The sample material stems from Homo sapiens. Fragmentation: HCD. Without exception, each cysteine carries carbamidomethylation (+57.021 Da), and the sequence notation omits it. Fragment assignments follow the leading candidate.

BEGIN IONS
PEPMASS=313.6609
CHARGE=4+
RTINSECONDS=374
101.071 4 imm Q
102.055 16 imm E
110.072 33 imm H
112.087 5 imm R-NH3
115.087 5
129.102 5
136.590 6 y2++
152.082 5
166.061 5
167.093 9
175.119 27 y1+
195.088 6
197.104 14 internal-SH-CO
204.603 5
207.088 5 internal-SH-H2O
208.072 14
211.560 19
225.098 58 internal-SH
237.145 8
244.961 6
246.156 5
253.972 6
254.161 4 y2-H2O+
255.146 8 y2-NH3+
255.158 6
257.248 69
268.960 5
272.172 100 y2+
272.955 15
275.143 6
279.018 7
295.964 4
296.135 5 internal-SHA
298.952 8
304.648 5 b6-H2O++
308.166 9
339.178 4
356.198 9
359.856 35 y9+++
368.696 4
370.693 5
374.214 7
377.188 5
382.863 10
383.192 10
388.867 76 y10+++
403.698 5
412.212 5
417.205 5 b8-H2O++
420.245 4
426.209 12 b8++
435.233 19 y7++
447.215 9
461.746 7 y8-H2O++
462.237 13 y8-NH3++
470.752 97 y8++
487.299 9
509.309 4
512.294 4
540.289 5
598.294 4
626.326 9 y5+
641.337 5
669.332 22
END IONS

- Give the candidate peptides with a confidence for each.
  SSHASRPQEPR (prob. 0.99)

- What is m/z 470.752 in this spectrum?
  m/z 470.752 is labelled y8++, which refers to the last 8 residues (ASRPQEPR), charge 2+.

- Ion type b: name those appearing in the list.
  b8.

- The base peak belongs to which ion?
  m/z 272.172: y2+, the last 2 residues (PR), charge 1+.